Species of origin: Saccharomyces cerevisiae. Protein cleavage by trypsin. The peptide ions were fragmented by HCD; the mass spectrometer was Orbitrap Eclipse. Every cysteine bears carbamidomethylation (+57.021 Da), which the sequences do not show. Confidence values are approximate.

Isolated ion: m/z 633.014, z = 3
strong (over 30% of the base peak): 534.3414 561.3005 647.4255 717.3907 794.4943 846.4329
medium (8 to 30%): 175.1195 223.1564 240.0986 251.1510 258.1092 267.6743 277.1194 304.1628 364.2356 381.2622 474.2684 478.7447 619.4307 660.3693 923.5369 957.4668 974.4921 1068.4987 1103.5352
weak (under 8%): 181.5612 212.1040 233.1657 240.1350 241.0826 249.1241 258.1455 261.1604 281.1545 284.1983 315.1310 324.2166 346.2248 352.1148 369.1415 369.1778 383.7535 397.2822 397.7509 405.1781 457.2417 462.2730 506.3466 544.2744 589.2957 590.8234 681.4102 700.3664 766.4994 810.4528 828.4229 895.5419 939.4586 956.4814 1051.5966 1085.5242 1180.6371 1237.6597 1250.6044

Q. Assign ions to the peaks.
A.
- y1 +R, 175.1195
- y2 +E, 304.1628
- y3 +K[+42.0106], 474.2684
- y4 +S, 561.3005
- y4++, 281.1545
- y5 +V, 660.3693
- y6 +G, 717.3907
- y7 +E, 846.4329
- y8 +Q, 974.4921
- y9 +E, 1103.5352
- y10 +F, 1250.6044
- b2 +HI, 251.1510
- b3 +I, 364.2356
- b4 +K[+42.0106], 534.3414
- b4++, 267.6743
- b5 +L, 647.4255
- b5++, 324.2166
- b6 +F, 794.4943
- b6++, 397.7509
- b7 +E, 923.5369
- b7++, 462.2730
- b8 +Q, 1051.5966
- b9 +E, 1180.6371
- b9++, 590.8234
- b10 +G, 1237.6597
- y3-NH3, 457.2417
- y4-NH3, 544.2744
- y6-NH3, 700.3664
- y7-H2O, 828.4229
- y8-H2O, 956.4814
- y8-NH3, 957.4668
- y8-H2O++, 478.7447
- y9-H2O, 1085.5242
- b3-H2O, 346.2248
- a2, 223.1564
- a4, 506.3466
- a5, 619.4307
- a6, 766.4994
- a7, 895.5419
- internal LF-CO, 233.1657
- internal EQ-H2O, 240.0986
- internal SK[+42.0106]-H2O, 240.1350
- internal FE-CO, 249.1241
- internal EQ, 258.1092
- internal SK[+42.0106], 258.1455
- internal LF, 261.1604
- internal FE, 277.1194
- internal IK[+42.0106], 284.1983
- internal QEG, 315.1310
- internal IIK[+42.0106], 397.2822
- internal FEQ, 405.1781

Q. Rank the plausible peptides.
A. HIIK[+42.0106]LFEQEGVSK[+42.0106]ER (confidence 90%)

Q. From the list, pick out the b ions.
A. b2, b3, b4, b5, b6, b7, b8, b9 and b10.